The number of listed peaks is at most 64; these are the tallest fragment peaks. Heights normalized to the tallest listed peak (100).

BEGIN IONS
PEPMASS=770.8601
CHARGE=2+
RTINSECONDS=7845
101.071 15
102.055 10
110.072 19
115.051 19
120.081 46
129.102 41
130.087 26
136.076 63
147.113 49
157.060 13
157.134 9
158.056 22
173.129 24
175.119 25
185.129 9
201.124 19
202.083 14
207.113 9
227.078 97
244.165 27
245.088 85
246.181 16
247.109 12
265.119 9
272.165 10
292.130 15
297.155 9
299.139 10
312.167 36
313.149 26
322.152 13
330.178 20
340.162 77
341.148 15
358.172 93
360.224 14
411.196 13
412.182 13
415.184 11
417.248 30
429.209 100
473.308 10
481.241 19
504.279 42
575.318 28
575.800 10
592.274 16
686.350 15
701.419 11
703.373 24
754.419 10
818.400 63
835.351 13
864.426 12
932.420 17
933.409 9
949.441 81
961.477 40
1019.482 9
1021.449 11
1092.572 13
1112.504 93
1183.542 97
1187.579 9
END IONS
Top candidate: [+43.0058]-NSIAYMDQASGNVK (0.99)
Molecular formula: C63H101N19O24S
Calculated mass: 1539.6988 Da
Precursor error: +4.5 ppm
Intensity explained: 72%
Observed mass: 1539.706 Da
Residues whose order the peaks leave open: none
Fragment ions: 101.07 immonium Q, 129.10 y(1)-H2O, 130.09 y(1)-NH3, 136.08 immonium Y, 147.11 y(1), 157.13 int IA-CO, 158.06 b(1), 173.13 int SI-CO, 185.13 int IA, 201.12 int SI, 227.08 b(2)-H2O, 245.09 b(2), 246.18 y(2), 330.18 a(3), 340.16 b(3)-H2O, 341.15 b(3)-NH3, 358.17 b(3), 360.22 y(3), 411.20 b(4)-H2O, 412.18 b(4)-NH3, 417.25 y(4), 429.21 b(4), 504.28 y(5), 575.32 y(6), 592.27 b(5), 686.35 y(7)-NH3, 703.37 y(7), 818.40 y(8), 932.42 y(9)-NH3, 949.44 y(9), 1112.50 y(10), 1183.54 y(11)

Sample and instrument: The sample was taken from Homo sapiens. Proteolysis: trypsin. Fragmentation was carried out by HCD.